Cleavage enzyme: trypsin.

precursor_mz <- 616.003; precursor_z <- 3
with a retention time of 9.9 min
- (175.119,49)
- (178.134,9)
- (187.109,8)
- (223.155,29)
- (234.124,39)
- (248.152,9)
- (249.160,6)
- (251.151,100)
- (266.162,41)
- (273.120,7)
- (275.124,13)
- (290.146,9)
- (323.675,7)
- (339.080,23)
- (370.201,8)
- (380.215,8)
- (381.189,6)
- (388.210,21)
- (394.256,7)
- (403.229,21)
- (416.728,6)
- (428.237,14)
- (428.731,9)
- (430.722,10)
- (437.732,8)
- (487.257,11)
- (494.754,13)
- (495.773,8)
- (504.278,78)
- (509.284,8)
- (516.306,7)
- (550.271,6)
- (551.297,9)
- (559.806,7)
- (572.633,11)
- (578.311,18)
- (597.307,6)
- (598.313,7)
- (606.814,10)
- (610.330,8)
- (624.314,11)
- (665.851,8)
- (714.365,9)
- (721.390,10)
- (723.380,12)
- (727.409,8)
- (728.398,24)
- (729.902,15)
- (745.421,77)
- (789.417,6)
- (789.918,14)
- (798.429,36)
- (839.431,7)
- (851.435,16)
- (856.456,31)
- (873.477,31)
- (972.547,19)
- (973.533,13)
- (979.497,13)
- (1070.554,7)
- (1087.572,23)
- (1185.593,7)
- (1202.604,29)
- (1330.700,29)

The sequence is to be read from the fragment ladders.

Since the precursor at m/z 616.003 has charge 3+, its neutral mass is 1844.987 Da.

y-ion ladder, read starting at the C-terminus, from H2O plus a proton (19.018):
y1 175.119: +156.101 = R
y2 290.146: +115.027 = D
y3 403.229: +113.083 = L/I
y4 504.278: +101.049 = T
y6 745.421: +241.143 = tentatively L/I + Q, order unknown
y7 873.477: +128.056 = Q
y8 972.547: +99.070 = V
y9 1087.572: +115.025 = D
y10 1202.604: +115.032 = perhaps D
y11 1330.700: +128.096 = K
Whole peptide (MH+) minus the last y ion: 515.29 = a gap, not read here

Starting from a proton (1.007), the b series reads from the N-terminus:
b2 251.151: +250.144 = tentatively H + L/I, order unknown
b3 388.210: +137.059 = H
b4 516.306: +128.096 = K
b ion 973.533: +457.227 = a gap, not read here

Combined: [250.144 Da]HKK[115.032 Da]DVQ[241.143 Da]TLDR. These steps give only the mass of each gap. Mass does not tell L from I, so L stands for either.

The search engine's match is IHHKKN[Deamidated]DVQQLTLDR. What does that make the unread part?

250.144: IH, 250.143 by calculation
115.032: N[Deamidated], 115.027 by calculation
241.143: QL, 241.143 by calculation
The peptide's calculated mass is 1844.986 Da.

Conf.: very strong, 99%
What each peak is: 251.151 = b(2); 504.278 = y(4); 745.421 = y(6); 175.119 = y(1); 266.162 = int. HK; 798.429 = y(13) 2+; 873.477 = y(7); 1330.700 = y(11); 1202.604 = y(10); 223.155 = a(2); 728.398 = y(6)-NH3; 1087.572 = y(9); 403.229 = y(3); 388.210 = b(3); 972.547 = y(8); 578.311 = y(14) 3+; 729.902 = y(12) 2+; 789.918 = y(13)-NH3 2+; 428.237 = y(7)-H2O 2+; 275.124 = int. HH; 973.533 = b(8); 606.814 = b(10)-NH3 2+; 721.390 = y(12)-NH3 2+; 428.731 = b(7)-H2O 2+; 290.146 = y(2); 551.297 = b(9) 2+; 437.732 = b(7) 2+; 380.215 = b(6) 2+; 665.851 = y(11) 2+; 610.330 = precursor-NH3 3+; 370.201 = b(3)-H2O; 727.409 = y(6)-H2O; 509.284 = int. HKKN[Deamidated]; 394.256 = int. HKK; 273.120 = y(2)-NH3; 1070.554 = y(9)-NH3; 516.306 = b(4); 789.417 = y(13)-H2O 2+